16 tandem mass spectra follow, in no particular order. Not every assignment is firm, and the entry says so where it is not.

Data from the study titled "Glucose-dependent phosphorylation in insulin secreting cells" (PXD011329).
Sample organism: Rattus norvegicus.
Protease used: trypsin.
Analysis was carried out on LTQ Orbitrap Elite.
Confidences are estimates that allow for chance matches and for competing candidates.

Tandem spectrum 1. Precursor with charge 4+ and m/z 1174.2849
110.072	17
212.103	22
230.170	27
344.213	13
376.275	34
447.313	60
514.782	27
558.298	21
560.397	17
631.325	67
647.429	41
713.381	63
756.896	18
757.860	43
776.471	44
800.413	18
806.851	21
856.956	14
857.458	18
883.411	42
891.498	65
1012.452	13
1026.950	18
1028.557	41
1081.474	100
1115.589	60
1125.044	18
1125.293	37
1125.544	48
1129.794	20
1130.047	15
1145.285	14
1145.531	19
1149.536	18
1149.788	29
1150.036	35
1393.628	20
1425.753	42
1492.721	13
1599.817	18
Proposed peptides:
- [+229.1629]-NTADHDES[+79.9663]PPRT[+79.9663]PTGNAPSSESDIDISSPNVSHDESIAK[+229.1629] at M+1 - fairly confident
Monoisotopic mass: 4692.0908 Da
Precursor neutral mass: 4693.110 Da (M+1 peak)
Order taken from the database: T2-D4, H5-D6, S8-D25, P29-V31
Peak identities: 110.072 immonium H | 212.103 int(PN) | 230.170 tag ion | 344.213 b1 | 376.275 y1 | 447.313 y2 | 514.782 y7++ | 558.298 y8++ | 560.397 y3 | 631.325 b4 | 647.429 y4 | 713.381 y11++ | 756.896 y12++ | 776.471 y5 | 800.413 y13++ | 806.851 b12-H3PO4++ | 856.956 y14++ | 857.458 y14++ M+1 | 883.411 b6 | 891.498 y6 | 1012.452 b7 | 1026.950 b17-H3PO4++ | 1028.557 y7 | 1081.474 b8-H3PO4 | 1115.589 y8 | 1149.536 precursor-H3PO4++++ | 1149.788 precursor-H3PO4++++ M+1 | 1150.036 precursor-H3PO4++++ M+2 | 1425.753 y11 | 1599.817 y13

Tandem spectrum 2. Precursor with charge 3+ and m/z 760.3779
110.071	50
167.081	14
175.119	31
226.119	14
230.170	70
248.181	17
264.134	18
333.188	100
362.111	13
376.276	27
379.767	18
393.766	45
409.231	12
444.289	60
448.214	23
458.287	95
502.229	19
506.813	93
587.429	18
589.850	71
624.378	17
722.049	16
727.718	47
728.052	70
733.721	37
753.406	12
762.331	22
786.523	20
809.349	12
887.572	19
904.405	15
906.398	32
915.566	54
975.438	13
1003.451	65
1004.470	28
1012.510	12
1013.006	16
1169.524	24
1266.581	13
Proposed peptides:
- [+229.1629]-K[+229.1629]AQEPPSPPT[+79.9663]MEN[+0.9840]GTR - leaning
Precursor neutral mass: 2278.112 Da
Peak identities: 175.119 y1 | 230.170 tag ion | 333.188 y3 | 393.766 b3++ | 448.214 y4 | 458.287 b4++ | 506.813 b5++ | 587.429 b1 | 589.850 b7-H2O++ | 727.718 precursor-H3PO4+++ | 728.052 precursor-H3PO4+++ M+1 | 786.523 b3 | 887.572 a4 | 915.566 b4 | 1169.524 y11-H3PO4 | 1266.581 y12-H3PO4

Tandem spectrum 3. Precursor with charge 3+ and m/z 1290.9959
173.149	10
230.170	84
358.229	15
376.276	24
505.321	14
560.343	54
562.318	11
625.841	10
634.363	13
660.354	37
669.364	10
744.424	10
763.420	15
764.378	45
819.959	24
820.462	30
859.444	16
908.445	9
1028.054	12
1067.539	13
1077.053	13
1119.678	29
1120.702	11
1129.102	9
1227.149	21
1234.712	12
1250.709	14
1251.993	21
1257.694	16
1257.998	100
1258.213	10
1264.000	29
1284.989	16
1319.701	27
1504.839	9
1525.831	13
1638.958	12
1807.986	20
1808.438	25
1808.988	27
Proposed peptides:
- [+229.1629]-QGFSDK[+229.1629]ES[+79.9663]PVSDLTSDLYQDK[+229.1629]QEEK[+229.1629] at M+1 - confident
Monoisotopic mass: 3868.9431 Da
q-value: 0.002
Precursor neutral mass: 3869.966 Da (M+1 peak)
Order taken from the database: G2-F3, S4-D5, K6-E7, P9-D12, L13-D16, Y18-Q19, K21-Q22
Peak identities: 230.170 tag ion | 358.229 b1 | 376.276 y1 | 505.321 y2 | 560.343 y5++ | 562.318 b3 | 625.841 b7++ | 634.363 y3 | 660.354 b8-H3PO4++ | 763.420 y8++ | 764.378 b5 | 819.959 y9++ | 820.462 y9++ M+1 | 859.444 b12-H3PO4++ | 908.445 b12++ | 1028.054 y13++ | 1067.539 b16-H3PO4++ | 1077.053 y14-NH3++ | 1119.678 y5 | 1227.149 y17++ | 1234.712 y6 | 1257.998 precursor-H3PO4+++ | 1284.989 precursor-NH3+++ | 1319.701 b8-H3PO4 | 1525.831 y8

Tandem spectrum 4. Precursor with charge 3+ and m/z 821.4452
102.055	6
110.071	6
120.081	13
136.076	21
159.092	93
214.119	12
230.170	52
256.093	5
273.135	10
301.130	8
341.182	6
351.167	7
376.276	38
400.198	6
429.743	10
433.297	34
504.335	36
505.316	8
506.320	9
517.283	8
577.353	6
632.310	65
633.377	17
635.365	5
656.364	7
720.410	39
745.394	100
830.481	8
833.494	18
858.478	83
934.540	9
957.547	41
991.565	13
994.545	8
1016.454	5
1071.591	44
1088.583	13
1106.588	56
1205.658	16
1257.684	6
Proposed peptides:
- [+229.1629]-ATDDIIVNWVN[+0.9840]GTLSEAGK[+229.1629] - fairly confident
Monoisotopic mass: 2461.3106 Da
Error: +1.3 ppm
Precursor neutral mass: 2461.314 Da
Order taken from the database: A1-D3
Peak identities: 102.055 immonium E | 159.092 immonium W | 214.119 int(VN) | 230.170 tag ion | 273.135 int(NW-CO) | 301.130 int(NW) | 376.276 y1 | 400.198 int(VNW) | 433.297 y2 | 504.335 y3 | 517.283 b3 | 632.310 b4 | 633.377 y4 | 720.410 y5 | 745.394 b5 | 830.481 a6 | 833.494 y6 | 858.478 b6 | 934.540 y7 | 957.547 b7 | 991.565 y8 | 1071.591 b8 | 1088.583 y9-H2O | 1106.588 y9 | 1205.658 y10

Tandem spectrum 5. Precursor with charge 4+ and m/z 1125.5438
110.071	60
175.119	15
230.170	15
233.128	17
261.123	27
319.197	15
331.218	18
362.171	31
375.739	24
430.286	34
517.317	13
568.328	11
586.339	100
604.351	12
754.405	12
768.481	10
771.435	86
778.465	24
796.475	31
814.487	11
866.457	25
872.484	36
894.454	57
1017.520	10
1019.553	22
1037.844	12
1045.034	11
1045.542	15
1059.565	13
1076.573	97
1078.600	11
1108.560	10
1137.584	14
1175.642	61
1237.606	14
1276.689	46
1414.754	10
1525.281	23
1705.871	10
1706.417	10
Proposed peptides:
- [+229.1629]-TVSS[+79.9663]PIPYTPS[+79.9663]PSS[+79.9663]SRPISPGLSYASHTVGFTPPTSLTR - doubtful
- [+229.1629]-TVSS[+79.9663]PIPYTPS[+79.9663]PS[+79.9663]SSRPISPGLSYASHTVGFTPPTSLTR - doubtful
- [+229.1629]-TVSS[+79.9663]PIPYTPSPS[+79.9663]S[+79.9663]SRPISPGLSYASHTVGFTPPTSLTR - doubtful
Positional isomers that this scan does not fully resolve.
Precursor neutral mass: 4498.146 Da
Peak identities, assuming the first: 110.071 immonium H | 175.119 y1 | 230.170 tag ion | 233.128 int(PY-CO) | 261.123 int(PY) | 331.218 b1 | 362.171 int(PYT) | 430.286 b2 | 517.317 b3 | 586.339 b4-H3PO4 | 754.405 y7-NH3 | 771.435 y7 | 796.475 b6-H3PO4 | 866.457 a6 | 872.484 y8 | 894.454 b6 | 1019.553 y9 | 1045.034 y20++ | 1045.542 y20++ M+1 | 1076.573 y10 | 1175.642 y11 | 1237.606 b9-H2O | 1276.689 y12

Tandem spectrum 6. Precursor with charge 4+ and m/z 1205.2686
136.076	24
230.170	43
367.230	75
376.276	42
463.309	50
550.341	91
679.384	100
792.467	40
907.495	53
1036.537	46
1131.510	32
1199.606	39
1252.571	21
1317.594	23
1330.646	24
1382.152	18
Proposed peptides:
- [+229.1629]-HPINEENQDGVMHSDGTGNLEEEQES[+79.9663]DGEMYEDIESSK[+229.1629] at M+1 - leaning
Precursor neutral mass: 4817.045 Da (M+1 peak)
Peak identities: 136.076 immonium Y | 230.170 tag ion | 367.230 b1 | 376.276 y1 | 463.309 y2 | 550.341 y3 | 679.384 y4 | 792.467 y5 | 907.495 y6 | 1036.537 y7 | 1131.510 b19++ | 1199.606 y8 | 1252.571 b21++ | 1330.646 y9

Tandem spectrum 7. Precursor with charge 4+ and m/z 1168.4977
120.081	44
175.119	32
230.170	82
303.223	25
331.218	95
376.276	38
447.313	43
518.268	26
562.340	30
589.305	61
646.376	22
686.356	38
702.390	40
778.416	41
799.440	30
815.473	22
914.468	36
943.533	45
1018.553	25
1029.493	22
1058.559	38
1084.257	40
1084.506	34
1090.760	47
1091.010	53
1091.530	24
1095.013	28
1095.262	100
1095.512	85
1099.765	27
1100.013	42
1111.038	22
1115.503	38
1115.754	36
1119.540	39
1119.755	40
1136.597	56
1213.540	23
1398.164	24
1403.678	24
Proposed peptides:
- [+229.1629]-TPEELDDS[+79.9663]DFETEDFDVRS[+79.9663]RTS[+79.9663]VQTEDDQLIAGQSAR - doubtful
- [+229.1629]-TPEELDDS[+79.9663]DFETEDFDVRSRT[+79.9663]S[+79.9663]VQTEDDQLIAGQSAR - doubtful
- [+229.1629]-TPEELDDS[+79.9663]DFET[+79.9663]EDFDVRSRTS[+79.9663]VQTEDDQLIAGQSAR - doubtful
- [+229.1629]-TPEELDDS[+79.9663]DFET[+79.9663]EDFDVRS[+79.9663]RTSVQTEDDQLIAGQSAR - doubtful
Positional isomers that this scan does not fully resolve.
Precursor neutral mass: 4669.962 Da
Peak identities, assuming the first: 120.081 immonium F | 175.119 y1 | 230.170 tag ion | 303.223 a1 | 331.218 b1 | 518.268 y5 | 589.305 y6 | 686.356 b4 | 702.390 y7 | 799.440 b5 | 815.473 y8 | 914.468 b6 | 943.533 y9 | 1029.493 b7 | 1058.559 y10 | 1213.540 b9-H3PO4 | 1403.678 y13

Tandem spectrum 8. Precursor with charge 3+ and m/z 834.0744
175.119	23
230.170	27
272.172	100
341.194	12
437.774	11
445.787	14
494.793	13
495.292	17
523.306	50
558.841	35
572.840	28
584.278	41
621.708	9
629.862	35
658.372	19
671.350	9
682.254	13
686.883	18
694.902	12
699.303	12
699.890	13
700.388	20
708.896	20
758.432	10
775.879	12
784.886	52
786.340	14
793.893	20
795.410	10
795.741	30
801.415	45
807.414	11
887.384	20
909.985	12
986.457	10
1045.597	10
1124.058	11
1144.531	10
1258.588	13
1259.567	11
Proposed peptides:
- [+229.1629]-K[+229.1629]GTENGVNGTVTSN[+0.9840]GADS[+79.9663]PR - fairly confident
Monoisotopic mass: 2499.2008 Da
Error: +0.2 ppm
Precursor neutral mass: 2499.201 Da
Order taken from the database: K1-E4, T12-N14, G15-S18
Peak identities: 175.119 y1 | 230.170 tag ion | 272.172 y2 | 341.194 y3-H3PO4 | 437.774 b4++ | 494.793 b5++ | 523.306 b6++ | 572.840 b7++ | 584.278 y6-H3PO4 | 629.862 b8++ | 658.372 b9++ | 682.254 y6 | 699.303 y7-H3PO4 | 699.890 b10-H2O++ | 700.388 b10-NH3++ | 708.896 b10++ | 758.432 b11++ | 786.340 y8-H3PO4 | 801.415 precursor-H3PO4+++ | 887.384 y9-H3PO4 | 909.985 b14++ | 986.457 y10-H3PO4 | 1045.597 b6 | 1144.531 y12-H3PO4

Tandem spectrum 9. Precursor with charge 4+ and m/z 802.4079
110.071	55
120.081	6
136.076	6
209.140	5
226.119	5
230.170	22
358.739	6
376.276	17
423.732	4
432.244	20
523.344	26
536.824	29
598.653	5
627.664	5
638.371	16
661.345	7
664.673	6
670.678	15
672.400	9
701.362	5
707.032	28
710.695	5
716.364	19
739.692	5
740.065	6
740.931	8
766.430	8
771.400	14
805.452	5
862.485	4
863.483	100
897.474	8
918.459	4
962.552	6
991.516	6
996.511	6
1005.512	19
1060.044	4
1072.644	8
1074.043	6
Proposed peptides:
- [+229.1629]-K[+229.1629]EIQN[+0.9840]GT[+79.9663]LHESDSEHVPQDFK[+229.1629] - fairly confident
Monoisotopic mass: 3205.5901 Da
Error: +3.9 ppm
Precursor neutral mass: 3205.602 Da
Order taken from the database: K1-E2, I3-N5, G6-H15
Peak identities: 110.071 immonium H | 120.081 immonium F | 226.119 int(PQ) | 230.170 tag ion | 358.739 b2++ | 376.276 y1 | 423.732 y5-NH3++ | 432.244 y5++ | 523.344 y2 | 536.824 b5++ | 638.371 y3 | 766.430 y4 | 863.483 y5 | 897.474 b12-H3PO4++ | 962.552 y6 | 1005.512 b14-H3PO4++ | 1072.644 b5 | 1074.043 b15-H3PO4++

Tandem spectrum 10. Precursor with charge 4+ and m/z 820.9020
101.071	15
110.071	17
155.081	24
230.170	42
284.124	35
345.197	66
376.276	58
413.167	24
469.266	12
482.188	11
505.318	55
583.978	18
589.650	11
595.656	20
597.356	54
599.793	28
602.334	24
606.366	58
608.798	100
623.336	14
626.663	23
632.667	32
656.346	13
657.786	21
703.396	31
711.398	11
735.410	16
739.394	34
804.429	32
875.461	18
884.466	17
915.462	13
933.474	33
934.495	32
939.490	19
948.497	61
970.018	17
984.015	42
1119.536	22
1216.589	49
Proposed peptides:
- [+229.1629]-N[+0.9840]GLSHPK[+229.1629]PDSSSTQAPGEES[+79.9663]ETEK[+229.1629] - fairly confident
Monoisotopic mass: 3279.5753 Da
Error: +1.1 ppm
Precursor neutral mass: 3279.579 Da
Order taken from the database: G2-S4, P6-K7, P8-D9, S10-T13, P16-S20
Peak identities: 101.071 immonium Q | 110.071 immonium H | 155.081 int(PG) | 230.170 tag ion | 284.124 int(PGE) | 345.197 b1 | 376.276 y1 | 413.167 int(PGEE) | 469.266 b9+++ | 505.318 y2 | 597.356 b7++ | 602.334 b4 | 606.366 y3 | 608.798 y9-H3PO4++ | 632.667 b14+++ | 656.346 b15+++ | 657.786 y9++ | 703.396 b9++ | 711.398 a5 | 735.410 y4 | 739.394 b5 | 804.429 y5-H3PO4 | 875.461 b13-H2O++ | 884.466 b13++ | 933.474 y6-H3PO4 | 939.490 b14-H2O++ | 948.497 b14++ | 984.015 b15++ | 1119.536 y8-H3PO4 | 1216.589 y9-H3PO4

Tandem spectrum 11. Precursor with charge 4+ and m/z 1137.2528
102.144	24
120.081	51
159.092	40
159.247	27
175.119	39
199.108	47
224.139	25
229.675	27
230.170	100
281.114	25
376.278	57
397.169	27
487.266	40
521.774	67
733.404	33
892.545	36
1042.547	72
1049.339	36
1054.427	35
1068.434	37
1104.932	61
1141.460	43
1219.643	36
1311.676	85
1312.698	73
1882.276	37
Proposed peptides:
- [+229.1629]-S[+79.9663]PGLC[+57.0215]DDSPTSC[+57.0215]FGAGSPEEETLSWEQPTAPPDVFSGPAR at M+1 - tentative
Precursor neutral mass: 4544.982 Da (M+1 peak)
Peak identities: 120.081 immonium F | 159.092 immonium W | 175.119 y1 | 199.108 int(PT) | 230.170 tag ion | 397.169 b1 | 487.266 y5 | 521.774 y10++ | 733.404 y7 | 1042.547 y10 | 1054.427 b7 | 1141.460 b8 | 1311.676 y13

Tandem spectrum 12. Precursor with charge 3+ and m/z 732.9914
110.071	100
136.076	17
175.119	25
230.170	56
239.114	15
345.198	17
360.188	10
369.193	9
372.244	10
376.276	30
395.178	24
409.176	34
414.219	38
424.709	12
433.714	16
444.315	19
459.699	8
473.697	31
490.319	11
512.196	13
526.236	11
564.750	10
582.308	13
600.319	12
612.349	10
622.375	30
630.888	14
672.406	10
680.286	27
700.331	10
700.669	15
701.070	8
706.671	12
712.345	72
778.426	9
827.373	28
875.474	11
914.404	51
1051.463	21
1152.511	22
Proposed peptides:
- [+229.1629]-DSPAHEVT[+79.9663]HSN[+0.9840]SGVYMR - tentative
- [+229.1629]-DS[+79.9663]PAHEVTHSNSGVYMR at M+1 - doubtful
Precursor neutral mass: 2195.952 Da
Peak identities, assuming the first: 110.071 immonium H | 136.076 immonium Y | 175.119 y1 | 230.170 tag ion | 345.198 b1 | 360.188 b5-H2O++ | 369.193 b5++ | 414.219 b2-H2O | 424.709 b6-H2O++ | 433.714 b6++ | 526.236 y9++ | 564.750 b8-H2O++ | 582.308 b4-H2O | 600.319 b4 | 700.331 precursor-H3PO4+++ | 700.669 precursor-H3PO4+++ M+1 | 712.345 y6 | 827.373 y7 | 914.404 y8 | 1051.463 y9

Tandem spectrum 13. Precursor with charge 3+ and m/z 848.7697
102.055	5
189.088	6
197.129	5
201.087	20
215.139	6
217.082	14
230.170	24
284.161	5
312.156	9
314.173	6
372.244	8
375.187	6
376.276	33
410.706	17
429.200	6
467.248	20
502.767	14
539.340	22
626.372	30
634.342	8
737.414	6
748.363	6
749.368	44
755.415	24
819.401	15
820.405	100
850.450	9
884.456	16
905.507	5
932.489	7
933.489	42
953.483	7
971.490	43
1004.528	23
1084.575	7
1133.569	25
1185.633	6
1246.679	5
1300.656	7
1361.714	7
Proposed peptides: no confident match
Precursor neutral mass: 2543.287 Da

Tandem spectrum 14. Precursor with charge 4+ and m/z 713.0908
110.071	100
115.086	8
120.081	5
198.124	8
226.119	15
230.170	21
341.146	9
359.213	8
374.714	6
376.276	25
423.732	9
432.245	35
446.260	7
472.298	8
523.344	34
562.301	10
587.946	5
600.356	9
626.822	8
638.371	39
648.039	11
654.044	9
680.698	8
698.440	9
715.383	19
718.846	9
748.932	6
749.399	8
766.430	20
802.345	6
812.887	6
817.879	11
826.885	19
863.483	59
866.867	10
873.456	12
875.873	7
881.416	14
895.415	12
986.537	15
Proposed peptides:
- [+229.1629]-EIQN[+0.9840]GT[+79.9663]LHESDSEHVPQDFK[+229.1629] - fairly confident
Monoisotopic mass: 2848.3322 Da
Error: +0.7 ppm
Precursor neutral mass: 2848.334 Da
Order taken from the database: G5-E13, H14-V15
Peak identities: 110.071 immonium H | 120.081 immonium F | 198.124 int(PQ-CO) | 226.119 int(PQ) | 230.170 tag ion | 341.146 int(PQD) | 359.213 b1 | 374.714 y4-H2O++ | 376.276 y1 | 423.732 y5-NH3++ | 432.245 y5++ | 472.298 b2 | 523.344 y2 | 600.356 b3 | 638.371 y3 | 715.383 b4 | 718.846 b11-H3PO4++ | 749.399 y4-NH3 | 766.430 y4 | 802.345 b12-H2O++ | 826.885 b13-H3PO4++ | 863.483 y5 | 866.867 b13-H2O++ | 875.873 b13++ | 895.415 b14-H3PO4++

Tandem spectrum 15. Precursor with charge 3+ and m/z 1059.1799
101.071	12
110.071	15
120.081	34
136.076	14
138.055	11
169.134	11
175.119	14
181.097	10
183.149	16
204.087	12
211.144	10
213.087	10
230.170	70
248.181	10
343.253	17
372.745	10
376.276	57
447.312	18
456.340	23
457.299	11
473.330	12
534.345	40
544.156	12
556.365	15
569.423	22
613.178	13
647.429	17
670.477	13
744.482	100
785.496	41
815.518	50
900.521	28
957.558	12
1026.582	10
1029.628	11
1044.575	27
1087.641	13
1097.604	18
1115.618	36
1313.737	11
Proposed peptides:
- [+229.1629]-LILTDN[+0.9840]GS[+79.9663]APTFC[+57.0215]SDDEDVAPLSAK[+229.1629] - fairly confident
Monoisotopic mass: 3174.5085 Da
Error: +2.9 ppm
Precursor neutral mass: 3174.518 Da
Order taken from the database: G7-V19
Peak identities: 120.081 immonium F | 183.149 int(PL-CO) | 211.144 int(PL) | 230.170 tag ion | 343.253 b1 | 372.745 y5++ | 376.276 y1 | 447.312 y2 | 456.340 b2 | 534.345 y3 | 569.423 b3 | 647.429 y4 | 670.477 b4 | 744.482 y5 | 785.496 b5 | 815.518 y6 | 900.521 b6 | 1097.604 b9-H3PO4

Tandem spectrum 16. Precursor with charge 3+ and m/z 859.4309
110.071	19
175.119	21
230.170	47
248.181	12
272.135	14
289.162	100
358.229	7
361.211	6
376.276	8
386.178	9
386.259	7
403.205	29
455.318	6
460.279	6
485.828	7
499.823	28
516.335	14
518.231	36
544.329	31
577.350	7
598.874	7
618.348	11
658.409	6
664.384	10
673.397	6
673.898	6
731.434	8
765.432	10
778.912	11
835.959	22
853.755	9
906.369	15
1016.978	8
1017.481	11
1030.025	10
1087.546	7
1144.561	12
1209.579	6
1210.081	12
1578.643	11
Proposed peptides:
- [+229.1629]-GASVPK[+229.1629]PTGSQSDSWDN[+0.9840]NNR - leaning
- [+229.1629]-GASVPK[+229.1629]PTGSQSDSWDNN[+0.9840]NR - doubtful
Positional isomers that this scan does not fully resolve.
Precursor neutral mass: 2575.271 Da
Peak identities, assuming the first: 175.119 y1 | 230.170 tag ion | 272.135 y2-NH3 | 289.162 y2 | 358.229 b2 | 386.178 y3-NH3 | 403.205 y3 | 455.318 int(PK[+229.1629]) | 499.823 b6++ | 516.335 a4 | 518.231 y4 | 544.329 b4 | 598.874 b8++ | 835.959 b13++ | 853.755 precursor-NH3+++ | 906.369 y7 | 1016.978 y16++ | 1017.481 y16++ M+1 | 1030.025 b16++ | 1087.546 b17++ | 1144.561 b18++ | 1578.643 y14